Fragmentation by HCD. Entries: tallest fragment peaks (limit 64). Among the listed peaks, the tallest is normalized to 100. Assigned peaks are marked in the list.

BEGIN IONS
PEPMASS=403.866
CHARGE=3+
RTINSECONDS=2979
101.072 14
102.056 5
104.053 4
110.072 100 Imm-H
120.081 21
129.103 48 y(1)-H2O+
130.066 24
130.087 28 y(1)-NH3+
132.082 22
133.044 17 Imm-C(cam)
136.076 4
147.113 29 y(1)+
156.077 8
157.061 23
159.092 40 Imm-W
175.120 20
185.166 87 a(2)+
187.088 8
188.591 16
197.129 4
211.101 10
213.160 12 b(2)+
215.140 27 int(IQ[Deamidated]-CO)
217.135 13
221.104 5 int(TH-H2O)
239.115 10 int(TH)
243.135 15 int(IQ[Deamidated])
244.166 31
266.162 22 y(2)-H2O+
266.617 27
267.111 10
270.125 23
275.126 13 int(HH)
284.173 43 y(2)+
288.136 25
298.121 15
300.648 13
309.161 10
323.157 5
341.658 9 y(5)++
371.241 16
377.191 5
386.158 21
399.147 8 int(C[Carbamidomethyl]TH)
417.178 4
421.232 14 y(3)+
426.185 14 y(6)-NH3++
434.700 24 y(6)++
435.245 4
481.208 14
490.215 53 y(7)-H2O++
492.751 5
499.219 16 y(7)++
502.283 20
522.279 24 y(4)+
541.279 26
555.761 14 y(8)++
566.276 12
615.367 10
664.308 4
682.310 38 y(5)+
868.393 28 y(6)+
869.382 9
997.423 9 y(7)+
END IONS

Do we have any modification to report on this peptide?
Yes, specifically deamidation on Q3 and carbamidomethylation on C5.

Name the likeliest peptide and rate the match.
{"VIQ[Deamidated]WC[Carbamidomethyl]THHK": "confident"}

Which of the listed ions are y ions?
y1, y2, y3, y4, y5, y6, y7 and y8.

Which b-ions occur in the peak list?
b2.